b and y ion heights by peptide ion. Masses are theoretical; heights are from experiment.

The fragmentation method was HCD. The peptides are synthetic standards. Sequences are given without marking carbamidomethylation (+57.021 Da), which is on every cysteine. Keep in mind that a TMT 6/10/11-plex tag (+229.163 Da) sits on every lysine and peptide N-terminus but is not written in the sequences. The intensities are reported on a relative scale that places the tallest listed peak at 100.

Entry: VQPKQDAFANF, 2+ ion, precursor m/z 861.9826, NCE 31
280.1292[3.00] <y2>
329.2386[20.00] <b1>
457.2972[29.00] <b2>
520.3369[7.00] <b5²⁺>
577.8503[100.00] <b6²⁺>
613.3689[26.00] <b7²⁺>
686.9031[62.01] <b8²⁺>
722.4216[54.00] <b9²⁺>
779.4431[62.99] <b10²⁺>
911.6078[3.00] <b4>
1039.6664[3.00] <b5>
1154.6934[6.00] <b6>
1169.6152[2.00] <y8>
1225.7305[4.00] <b7>
1266.6680[29.00] <y9>
1372.7990[4.00] <b8>
1394.7266[12.00] <y10>
1443.8361[3.00] <b9>

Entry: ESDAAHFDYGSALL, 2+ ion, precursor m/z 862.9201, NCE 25
245.1860[2.33] <y2>
359.2128[2.33] <b1>
494.2403[5.81] <b7²⁺>
551.7538[33.72] <b8²⁺>
561.2718[8.14] <b3>
623.3399[4.65] <y6>
632.3089[3.49] <b4>
633.2855[32.57] <b9²⁺>
661.7961[33.72] <b10²⁺>
703.3460[12.79] <b5>
705.3122[50.00] <b11²⁺>
740.8307[100.00] <b12²⁺>
797.3727[91.85] <b13²⁺>
840.4049[16.28] <b6>
885.4352[2.33] <y8>
987.4733[8.14] <b7>
1022.4942[3.49] <y9>
1102.5002[8.14] <b8>
1164.5684[2.33] <y11>
1265.5636[2.33] <b9>
1322.5851[2.33] <b10>

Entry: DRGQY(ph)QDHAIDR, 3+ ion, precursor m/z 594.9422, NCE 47
175.1190[100.00] <y1>
251.1528[9.00] <b2²⁺>
279.6635[5.00] <b3²⁺>
290.1459[13.00] <y2>
306.1666[5.00] <y5²⁺>
343.6928[11.00] <b4²⁺>
345.1971[18.99] <b1>
403.2299[13.00] <y3>
465.2076[6.00] <b5²⁺>
474.2671[24.00] <y4>
501.2982[2.00] <b2>
529.2369[12.00] <b6²⁺>
558.3197[10.00] <b3>
586.7504[32.01] <b7²⁺>
611.3260[33.01] <y5>
726.3529[6.00] <y6>
1172.4935[2.00] <b7>

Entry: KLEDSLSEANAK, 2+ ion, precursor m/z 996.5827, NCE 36
376.2757[52.98] <y1>
447.3128[24.00] <y2>
561.3558[26.00] <y3>
587.4281[45.00] <b1>
632.3929[24.00] <y4>
680.8898[8.00] <b8²⁺>
700.5121[12.00] <b2>
761.4355[10.00] <y5>
829.5547[25.00] <b3>
848.4675[24.00] <y6>
944.5817[100.00] <b4>
961.5516[15.00] <y7>
1031.6138[18.99] <b5>
1048.5836[62.99] <y8>
1231.7299[15.00] <b7>
1292.6532[16.00] <y10>
1360.7725[29.00] <b8>
1405.7372[21.00] <y11>
1545.8524[26.00] <b10>
1616.8895[13.00] <b11>